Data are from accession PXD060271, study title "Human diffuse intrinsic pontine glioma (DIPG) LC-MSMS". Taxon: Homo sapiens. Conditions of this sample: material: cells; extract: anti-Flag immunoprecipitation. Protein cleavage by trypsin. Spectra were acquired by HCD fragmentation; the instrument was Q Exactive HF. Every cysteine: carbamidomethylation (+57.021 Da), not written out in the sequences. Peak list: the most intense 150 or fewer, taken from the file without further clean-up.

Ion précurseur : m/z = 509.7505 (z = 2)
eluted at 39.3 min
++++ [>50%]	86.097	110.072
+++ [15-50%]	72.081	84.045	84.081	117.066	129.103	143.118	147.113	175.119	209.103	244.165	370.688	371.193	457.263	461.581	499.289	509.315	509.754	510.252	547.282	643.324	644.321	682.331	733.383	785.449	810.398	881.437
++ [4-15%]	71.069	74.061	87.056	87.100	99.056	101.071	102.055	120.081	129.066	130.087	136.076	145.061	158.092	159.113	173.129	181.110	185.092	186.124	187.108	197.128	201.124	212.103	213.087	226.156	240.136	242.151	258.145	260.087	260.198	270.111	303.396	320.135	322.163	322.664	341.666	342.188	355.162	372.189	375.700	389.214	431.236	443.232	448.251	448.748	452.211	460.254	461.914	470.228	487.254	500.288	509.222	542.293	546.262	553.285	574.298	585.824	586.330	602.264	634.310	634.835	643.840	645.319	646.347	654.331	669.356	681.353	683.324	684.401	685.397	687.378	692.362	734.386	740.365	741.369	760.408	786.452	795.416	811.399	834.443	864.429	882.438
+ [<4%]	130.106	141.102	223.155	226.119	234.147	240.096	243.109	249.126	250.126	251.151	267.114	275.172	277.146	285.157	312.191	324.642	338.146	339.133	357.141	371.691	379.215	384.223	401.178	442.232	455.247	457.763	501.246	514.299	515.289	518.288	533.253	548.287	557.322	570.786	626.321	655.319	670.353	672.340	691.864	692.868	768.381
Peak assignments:
175.119: y1
518.288: y4
681.353: y5
810.398: y6
881.437: y7
209.103: b2
338.146: b3
602.264: b5
158.092: y1-NH3
320.135: b3-H2O
181.110: a2
509.754: precursor++
74.061: immonium T
84.045: immonium E-H2O
86.097: immonium L/I
102.055: immonium E
110.072: immonium H
136.076: immonium Y
87.100: immonium L/I M+1
510.252: precursor++ M+1
811.399: y6 M+1
882.438: y7 M+1
Interpretation: HAEYTLER
How sure: 99%
Other possibilities: nothing close
PTMs: none; Calculated monoisotopic mass: 1017.4880 Da; Precursor error: -1.5 ppm; Explained intensity: 30%; Bonds covered: 6 of 7; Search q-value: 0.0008; From protein: Histone-lysine N-methyltransferase, H3 lysine-79 specific (DOT1L, Q8TEK3); Location: 213-220; Stretches of unproven order: L6-E7